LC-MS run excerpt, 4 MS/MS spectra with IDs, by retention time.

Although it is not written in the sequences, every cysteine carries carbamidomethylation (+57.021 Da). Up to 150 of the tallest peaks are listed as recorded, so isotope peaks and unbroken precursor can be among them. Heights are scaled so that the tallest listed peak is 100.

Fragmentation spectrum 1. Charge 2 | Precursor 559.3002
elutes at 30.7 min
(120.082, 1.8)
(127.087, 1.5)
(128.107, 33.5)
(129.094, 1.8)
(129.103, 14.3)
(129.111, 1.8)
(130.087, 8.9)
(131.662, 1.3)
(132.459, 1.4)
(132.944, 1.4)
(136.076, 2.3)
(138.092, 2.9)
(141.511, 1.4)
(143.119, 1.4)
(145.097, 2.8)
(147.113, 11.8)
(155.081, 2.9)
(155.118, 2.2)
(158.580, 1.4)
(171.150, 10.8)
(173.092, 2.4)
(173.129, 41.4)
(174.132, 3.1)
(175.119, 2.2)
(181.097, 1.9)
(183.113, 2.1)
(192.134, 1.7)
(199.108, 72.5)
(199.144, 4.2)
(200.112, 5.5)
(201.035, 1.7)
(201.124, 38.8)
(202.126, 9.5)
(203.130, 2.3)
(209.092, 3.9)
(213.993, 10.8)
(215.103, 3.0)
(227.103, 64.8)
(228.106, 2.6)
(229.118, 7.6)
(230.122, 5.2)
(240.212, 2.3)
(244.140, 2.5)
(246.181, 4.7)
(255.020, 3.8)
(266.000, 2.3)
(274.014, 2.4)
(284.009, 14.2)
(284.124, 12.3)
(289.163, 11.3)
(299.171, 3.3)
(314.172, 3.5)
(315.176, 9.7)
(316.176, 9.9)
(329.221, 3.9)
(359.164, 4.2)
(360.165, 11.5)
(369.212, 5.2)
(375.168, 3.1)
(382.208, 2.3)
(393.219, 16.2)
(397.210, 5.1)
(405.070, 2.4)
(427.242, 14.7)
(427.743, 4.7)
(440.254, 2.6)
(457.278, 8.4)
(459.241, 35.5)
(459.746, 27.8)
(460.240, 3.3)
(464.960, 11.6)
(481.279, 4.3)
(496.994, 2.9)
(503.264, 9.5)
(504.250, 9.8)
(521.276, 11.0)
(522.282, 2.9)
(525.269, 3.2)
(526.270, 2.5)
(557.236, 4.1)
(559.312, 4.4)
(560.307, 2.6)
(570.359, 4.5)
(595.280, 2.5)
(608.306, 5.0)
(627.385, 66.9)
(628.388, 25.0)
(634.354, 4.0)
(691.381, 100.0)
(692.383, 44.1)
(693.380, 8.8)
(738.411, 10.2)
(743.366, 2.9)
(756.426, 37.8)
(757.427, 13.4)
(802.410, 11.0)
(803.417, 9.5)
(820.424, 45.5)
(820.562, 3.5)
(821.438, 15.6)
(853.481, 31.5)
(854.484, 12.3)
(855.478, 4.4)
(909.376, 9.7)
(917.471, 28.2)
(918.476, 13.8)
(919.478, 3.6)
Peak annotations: 129.103 = y1-H2O | 130.087 = y1-NH3 | 147.113 = y1 | 173.129 = a2 | 174.132 = a2 isotope | 183.113 = b2-H2O | 201.124 = b2 | 202.126 = b2 isotope | 203.130 = b2 2nd isotope | 246.181 = y2 | 284.124 = internal PEG | 299.171 = internal GLQ | 329.221 = y3-CH4SO | 375.168 = internal QM(ox)V | 393.219 = y3 | 397.210 = internal PEGL | 427.242 = y8-CH4SO++ | 427.743 = y8-CH4SO++ isotope | 457.278 = y4-CH4SO | 459.241 = y8++ | 459.746 = y8++ isotope | 503.264 = y4-H2O | 504.250 = y4-NH3 | 521.276 = y4 | 522.282 = y4 isotope | 525.269 = internal PEGLQ | 570.359 = y5-CH4SO | 627.385 = y6-CH4SO | 628.388 = y6-CH4SO isotope | 634.354 = y5 | 691.381 = y6 | 692.383 = y6 isotope | 693.380 = y6 2nd isotope | 756.426 = y7-CH4SO | 757.427 = y7-CH4SO isotope | 802.410 = y7-H2O | 803.417 = y7-H2O isotope | 820.424 = y7 | 853.481 = y8-CH4SO | 854.484 = y8-CH4SO isotope | 917.471 = y8 | 918.476 = y8 isotope | 919.478 = y8 2nd isotope
Sequences that fit:
1) VTPEGLQM(ox)VK, 99%
Modifications: oxidation on M8; Formula: C48H84N12O16S; Precursor error: +0.9 ppm; From protein: Bifunctional phosphoribosylaminoimidazole carboxylase/phosphoribosylaminoimidazole succinocarboxamide synthetase (PAICS, P22234); Position in protein: 237-246; Measured neutral mass: 1116.586 Da

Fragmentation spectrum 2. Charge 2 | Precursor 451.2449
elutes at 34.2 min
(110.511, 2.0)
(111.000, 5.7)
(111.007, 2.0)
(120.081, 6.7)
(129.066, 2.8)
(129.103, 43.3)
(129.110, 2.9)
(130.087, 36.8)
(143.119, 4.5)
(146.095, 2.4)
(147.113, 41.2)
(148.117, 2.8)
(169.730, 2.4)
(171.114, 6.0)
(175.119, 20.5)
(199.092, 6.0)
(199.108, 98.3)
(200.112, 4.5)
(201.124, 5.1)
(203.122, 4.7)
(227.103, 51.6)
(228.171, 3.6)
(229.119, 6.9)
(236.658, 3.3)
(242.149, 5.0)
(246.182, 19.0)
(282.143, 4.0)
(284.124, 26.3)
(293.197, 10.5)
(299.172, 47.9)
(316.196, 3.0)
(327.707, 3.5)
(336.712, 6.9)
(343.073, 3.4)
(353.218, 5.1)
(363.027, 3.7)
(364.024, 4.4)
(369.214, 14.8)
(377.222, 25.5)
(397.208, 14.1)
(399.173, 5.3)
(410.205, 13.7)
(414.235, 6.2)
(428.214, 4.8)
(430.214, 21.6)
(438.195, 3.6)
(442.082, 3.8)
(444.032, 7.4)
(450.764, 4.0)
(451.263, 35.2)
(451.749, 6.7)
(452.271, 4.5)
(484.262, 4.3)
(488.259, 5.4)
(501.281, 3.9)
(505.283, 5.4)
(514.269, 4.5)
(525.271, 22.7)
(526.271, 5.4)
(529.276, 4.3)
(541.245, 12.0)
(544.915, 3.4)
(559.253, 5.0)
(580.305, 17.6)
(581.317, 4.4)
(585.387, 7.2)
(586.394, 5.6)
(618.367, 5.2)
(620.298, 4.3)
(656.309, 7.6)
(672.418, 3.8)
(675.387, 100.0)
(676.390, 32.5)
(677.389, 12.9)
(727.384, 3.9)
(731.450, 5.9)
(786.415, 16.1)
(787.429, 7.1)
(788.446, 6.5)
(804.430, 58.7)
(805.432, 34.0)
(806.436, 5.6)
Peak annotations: 129.103 = y1-H2O | 130.087 = y1-NH3 | 143.119 = internal GL-CO | 147.113 = y1 | 148.117 = y1 isotope | 171.114 = internal GL | 199.108 = a2 | 200.112 = a2 isotope | 227.103 = b2 | 228.171 = y2-H2O | 242.149 = internal LQ | 246.182 = y2 | 284.124 = b3 | 299.172 = internal GLQ | 369.214 = a4 | 377.222 = y3 | 397.208 = b4 | 428.214 = internal EGLQ | 430.214 = internal GLQM | 488.259 = y4-NH3 | 505.283 = y4 | 525.271 = b5 | 526.271 = b5 isotope | 618.367 = y5 | 656.309 = b6 | 675.387 = y6 | 676.390 = y6 isotope | 677.389 = y6 2nd isotope | 786.415 = y7-H2O | 804.430 = y7 | 805.432 = y7 isotope | 806.436 = y7 2nd isotope
Sequences that fit:
1) PEGLQMVK, 99%
Modifications: none; Formula: C39H68N10O12S; Precursor error: +1.5 ppm; From protein: Bifunctional phosphoribosylaminoimidazole carboxylase/phosphoribosylaminoimidazole succinocarboxamide synthetase (PAICS, P22234); Position in protein: 239-246; Measured neutral mass: 900.475 Da

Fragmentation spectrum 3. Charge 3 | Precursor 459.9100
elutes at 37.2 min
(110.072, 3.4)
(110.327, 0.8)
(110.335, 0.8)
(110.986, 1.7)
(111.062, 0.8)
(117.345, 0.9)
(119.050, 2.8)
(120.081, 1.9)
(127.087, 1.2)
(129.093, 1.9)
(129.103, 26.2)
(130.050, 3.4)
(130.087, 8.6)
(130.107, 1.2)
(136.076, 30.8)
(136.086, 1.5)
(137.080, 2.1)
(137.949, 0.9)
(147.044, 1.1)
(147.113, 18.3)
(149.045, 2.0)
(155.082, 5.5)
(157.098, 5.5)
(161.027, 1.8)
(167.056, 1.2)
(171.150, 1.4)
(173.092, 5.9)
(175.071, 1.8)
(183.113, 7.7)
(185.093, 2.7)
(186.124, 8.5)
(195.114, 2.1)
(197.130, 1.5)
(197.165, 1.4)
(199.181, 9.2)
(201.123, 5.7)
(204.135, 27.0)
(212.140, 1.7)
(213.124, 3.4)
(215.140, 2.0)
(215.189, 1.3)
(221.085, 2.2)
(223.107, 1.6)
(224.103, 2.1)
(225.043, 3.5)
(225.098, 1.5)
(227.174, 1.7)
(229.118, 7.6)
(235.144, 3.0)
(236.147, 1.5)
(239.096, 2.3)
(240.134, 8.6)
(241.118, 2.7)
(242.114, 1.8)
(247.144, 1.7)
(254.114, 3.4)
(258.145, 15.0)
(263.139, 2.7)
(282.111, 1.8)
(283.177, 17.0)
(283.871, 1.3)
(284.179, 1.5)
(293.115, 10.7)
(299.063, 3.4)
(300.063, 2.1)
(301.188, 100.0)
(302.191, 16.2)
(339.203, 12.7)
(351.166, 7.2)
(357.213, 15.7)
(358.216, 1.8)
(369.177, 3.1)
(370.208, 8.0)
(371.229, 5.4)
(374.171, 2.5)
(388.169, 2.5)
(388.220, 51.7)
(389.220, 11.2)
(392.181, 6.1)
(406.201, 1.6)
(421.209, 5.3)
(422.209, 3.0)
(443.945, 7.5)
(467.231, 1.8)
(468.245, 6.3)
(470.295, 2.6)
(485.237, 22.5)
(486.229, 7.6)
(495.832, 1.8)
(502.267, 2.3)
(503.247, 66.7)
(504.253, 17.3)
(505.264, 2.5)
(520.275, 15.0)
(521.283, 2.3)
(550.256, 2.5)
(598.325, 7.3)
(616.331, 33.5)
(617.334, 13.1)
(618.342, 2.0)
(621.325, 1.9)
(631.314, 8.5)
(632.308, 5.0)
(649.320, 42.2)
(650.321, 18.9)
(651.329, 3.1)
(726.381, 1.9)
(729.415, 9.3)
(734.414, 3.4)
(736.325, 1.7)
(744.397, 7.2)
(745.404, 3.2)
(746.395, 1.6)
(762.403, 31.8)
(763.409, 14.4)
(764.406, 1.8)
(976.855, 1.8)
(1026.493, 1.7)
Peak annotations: 127.087 = internal PG-CO | 129.103 = y1-H2O | 130.087 = y1-NH3 | 130.107 = y1-H2O isotope | 136.076 = imm(Y) | 137.080 = imm(Y) isotope | 147.113 = y1 | 155.082 = internal PG | 157.098 = internal SP-CO | 185.093 = internal SP | 186.124 = y2-H2O | 199.181 = internal LL-CO | 201.123 = internal EV-CO | 204.135 = y2 | 224.103 = internal SPG-H2O | 227.174 = internal LL | 229.118 = internal EV | 235.144 = internal VY-CO | 240.134 = b2-H2O | 241.118 = b2-NH3 | 242.114 = internal SPG | 258.145 = b2 | 263.139 = internal VY | 283.177 = y3-H2O | 284.179 = y3-H2O isotope | 293.115 = internal YE | 301.188 = y3 | 302.191 = y3 isotope | 339.203 = b3-H2O | 357.213 = b3 | 358.216 = b3 isotope | 370.208 = y4-H2O | 374.171 = internal EVY-H2O | 388.220 = y4 | 389.220 = y4 isotope | 392.181 = internal EVY | 406.201 = internal YEL | 485.237 = y5-H2O | 502.267 = b4-H2O | 503.247 = y5 | 504.253 = y5 isotope | 505.264 = internal VYEL | 520.275 = b4 | 521.283 = b4 isotope | 598.325 = y6-H2O | 616.331 = y6 | 617.334 = y6 isotope | 618.342 = y6 2nd isotope | 621.325 = a5 | 631.314 = b5-H2O | 649.320 = b5 | 650.321 = b5 isotope | 651.329 = b5 2nd isotope | 729.415 = y7 | 734.414 = a6 | 744.397 = b6-H2O | 745.404 = b6-H2O isotope | 762.403 = b6 | 763.409 = b6 isotope | 764.406 = b6 2nd isotope
Sequences that fit:
1) KEVYELLDSPGK, 90%
Modifications: none; Formula: C62H100N14O21; Precursor error: -7.7 ppm; From protein: Bifunctional phosphoribosylaminoimidazole carboxylase/phosphoribosylaminoimidazole succinocarboxamide synthetase (PAICS, P22234); Position in protein: 19-30; Measured neutral mass: 1376.708 Da

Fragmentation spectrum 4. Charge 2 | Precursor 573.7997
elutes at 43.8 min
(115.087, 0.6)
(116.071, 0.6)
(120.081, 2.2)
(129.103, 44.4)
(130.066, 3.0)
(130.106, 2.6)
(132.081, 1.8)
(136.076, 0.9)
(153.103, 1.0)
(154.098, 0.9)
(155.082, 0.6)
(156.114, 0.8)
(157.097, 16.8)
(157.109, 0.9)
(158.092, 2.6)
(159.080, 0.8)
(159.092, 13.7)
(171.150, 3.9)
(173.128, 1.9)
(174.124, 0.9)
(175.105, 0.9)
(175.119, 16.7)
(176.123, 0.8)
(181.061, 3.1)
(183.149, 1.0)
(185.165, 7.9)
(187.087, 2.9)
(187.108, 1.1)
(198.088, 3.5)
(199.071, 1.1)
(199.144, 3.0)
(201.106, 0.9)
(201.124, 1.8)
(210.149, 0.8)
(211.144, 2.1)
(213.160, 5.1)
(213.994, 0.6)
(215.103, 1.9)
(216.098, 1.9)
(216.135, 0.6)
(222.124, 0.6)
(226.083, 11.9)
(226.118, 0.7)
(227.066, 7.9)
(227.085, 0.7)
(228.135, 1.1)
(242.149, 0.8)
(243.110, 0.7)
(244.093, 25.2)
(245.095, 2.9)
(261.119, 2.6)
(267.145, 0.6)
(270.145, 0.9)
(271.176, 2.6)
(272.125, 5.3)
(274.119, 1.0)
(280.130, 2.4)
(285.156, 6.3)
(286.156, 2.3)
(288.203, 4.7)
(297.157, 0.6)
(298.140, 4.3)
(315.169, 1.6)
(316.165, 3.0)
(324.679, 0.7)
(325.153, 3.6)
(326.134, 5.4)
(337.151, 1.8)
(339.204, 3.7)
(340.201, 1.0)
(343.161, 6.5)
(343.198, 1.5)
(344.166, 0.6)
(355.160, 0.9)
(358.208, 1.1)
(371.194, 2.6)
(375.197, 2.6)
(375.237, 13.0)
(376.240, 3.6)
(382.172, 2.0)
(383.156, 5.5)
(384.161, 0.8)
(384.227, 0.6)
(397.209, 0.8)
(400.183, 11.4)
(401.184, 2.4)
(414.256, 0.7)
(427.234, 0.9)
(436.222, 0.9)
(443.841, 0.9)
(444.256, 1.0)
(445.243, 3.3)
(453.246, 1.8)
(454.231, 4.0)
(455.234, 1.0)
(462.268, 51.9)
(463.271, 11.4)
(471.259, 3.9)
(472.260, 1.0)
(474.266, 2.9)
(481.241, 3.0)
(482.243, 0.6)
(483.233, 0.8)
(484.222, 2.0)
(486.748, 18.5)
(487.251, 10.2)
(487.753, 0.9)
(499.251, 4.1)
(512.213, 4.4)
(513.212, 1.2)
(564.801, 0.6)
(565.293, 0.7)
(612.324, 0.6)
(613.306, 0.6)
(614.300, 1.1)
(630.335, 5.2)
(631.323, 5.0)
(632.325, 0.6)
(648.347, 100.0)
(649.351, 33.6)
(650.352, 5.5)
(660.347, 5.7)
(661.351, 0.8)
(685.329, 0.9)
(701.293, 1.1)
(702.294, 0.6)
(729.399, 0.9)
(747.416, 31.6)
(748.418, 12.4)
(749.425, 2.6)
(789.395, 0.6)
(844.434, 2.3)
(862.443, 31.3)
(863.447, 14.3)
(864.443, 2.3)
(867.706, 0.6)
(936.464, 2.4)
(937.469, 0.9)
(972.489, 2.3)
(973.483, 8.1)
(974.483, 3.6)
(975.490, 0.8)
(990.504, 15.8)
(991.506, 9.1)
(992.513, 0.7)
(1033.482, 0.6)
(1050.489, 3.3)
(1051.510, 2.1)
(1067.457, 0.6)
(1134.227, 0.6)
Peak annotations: 129.103 = a2 | 130.106 = a2 isotope | 157.097 = b2 | 157.109 = y1-H2O | 158.092 = y1-NH3 | 159.092 = imm(W) | 173.128 = internal SL-CO | 175.119 = y1 | 176.123 = y1 isotope | 187.108 = internal DV-CO | 201.124 = internal SL | 215.103 = internal DV | 216.098 = internal QD-CO | 228.135 = internal VQ | 244.093 = internal QD | 245.095 = internal QD isotope | 267.145 = b3-H2O | 271.176 = y2-NH3 | 274.119 = internal WS | 285.156 = b3 | 286.156 = internal VW | 288.203 = y2 | 316.165 = y5-NH3++ | 324.679 = y5++ | 343.161 = internal VQD | 344.166 = internal VQD isotope | 358.208 = y3-NH3 | 375.237 = y3 | 376.240 = y3 isotope | 382.172 = b4-H2O | 383.156 = b4-NH3 | 384.161 = b4-NH3 isotope | 400.183 = b4 | 401.184 = internal DVW | 444.256 = y4-H2O | 445.243 = y4-NH3 | 462.268 = y4 | 463.271 = y4 isotope | 471.259 = a5 | 472.260 = a5 isotope | 481.241 = b5-H2O | 482.243 = b5-H2O isotope | 486.748 = y8-H2O++ | 487.251 = y8-H2O++ isotope | 487.753 = y8-H2O++ 2nd isotope | 499.251 = b5 | 564.801 = prec-H2O++ | 630.335 = y5-H2O | 631.323 = y5-NH3 | 632.325 = y5-NH3 isotope | 648.347 = y5 | 649.351 = y5 isotope | 650.352 = y5 2nd isotope | 685.329 = b6 | 729.399 = y6-H2O | 747.416 = y6 | 748.418 = y6 isotope | 749.425 = y6 2nd isotope | 844.434 = y7-H2O | 862.443 = y7 | 863.447 = y7 isotope | 864.443 = y7 2nd isotope | 972.489 = b9 | 973.483 = y8-NH3 | 974.483 = y8-NH3 isotope | 975.490 = y8-NH3 2nd isotope | 990.504 = y8 | 991.506 = y8 isotope | 992.513 = y8 2nd isotope
Sequences that fit:
1) GVQDVWSSLR, 99%
Modifications: none; Formula: C50H79N15O16; Precursor error: +1.7 ppm; From protein: Bifunctional phosphoribosylaminoimidazole carboxylase/phosphoribosylaminoimidazole succinocarboxamide synthetase (PAICS, P22234); Position in protein: 358-367; Measured neutral mass: 1145.585 Da

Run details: Organism: Homo sapiens. Fragmentation was done with HCD.